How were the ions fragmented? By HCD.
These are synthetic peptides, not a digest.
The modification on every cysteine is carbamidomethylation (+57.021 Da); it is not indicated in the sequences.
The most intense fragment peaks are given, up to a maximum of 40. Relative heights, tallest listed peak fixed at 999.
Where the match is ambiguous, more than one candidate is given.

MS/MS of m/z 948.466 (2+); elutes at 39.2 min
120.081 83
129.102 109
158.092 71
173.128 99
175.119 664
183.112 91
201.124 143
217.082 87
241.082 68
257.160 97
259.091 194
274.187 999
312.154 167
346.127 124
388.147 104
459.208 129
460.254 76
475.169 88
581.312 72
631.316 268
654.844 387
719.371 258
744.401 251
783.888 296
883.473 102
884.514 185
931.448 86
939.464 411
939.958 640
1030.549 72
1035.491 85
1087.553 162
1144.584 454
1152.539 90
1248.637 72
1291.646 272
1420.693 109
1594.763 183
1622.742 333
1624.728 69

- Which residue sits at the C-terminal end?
  Arginine (R).

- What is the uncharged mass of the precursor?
  By the relation M = (m/z − 1.00728) × 2, M is 1894.917 Da.

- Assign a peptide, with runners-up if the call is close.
  1. LSEEEFGGFRIGNGEVR (0.99)

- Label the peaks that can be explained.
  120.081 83 imm(F)
129.102 109 ?
158.092 71 y1-NH3
173.128 99 a2
175.119 664 y1
183.112 91 b2-H2O
201.124 143 b2
217.082 87 int SE
241.082 68 int EE-H2O
257.160 97 y2-NH3
259.091 194 int EE
274.187 999 y2
312.154 167 b3-H2O
346.127 124 int SEE
388.147 104 ?
459.208 129 b4
460.254 76 y4
475.169 88 int SEEE
581.312 72 y11^2
631.316 268 y6
654.844 387 y12^2
719.371 258 y13^2
744.401 251 y7
783.888 296 y14^2
883.473 102 y8-NH3
884.514 185 ?
931.448 86 ?
939.464 411 precursor-H2O^2
939.958 640 precursor-NH3^2
1030.549 72 y9-NH3
1035.491 85 ?
1087.553 162 ?
1144.584 454 y11-NH3
1152.539 90 b10
1248.637 72 ?
1291.646 272 y12-NH3
1420.693 109 y13-NH3
1594.763 183 ?
1622.742 333 b15
1624.728 69 ?

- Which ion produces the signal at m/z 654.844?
  m/z 654.844, ion y12^2, the last 12 residues (FGGFRIGNGEVR), charge 2+.

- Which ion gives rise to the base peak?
  mz=274.187; ion=y2; description=the last 2 residues (VR), charge 1+

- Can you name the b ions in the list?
  b2, b4, b10 and b15.

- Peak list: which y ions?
  y1, y2, y4, y6, y7, y11, y12, y13 and y14.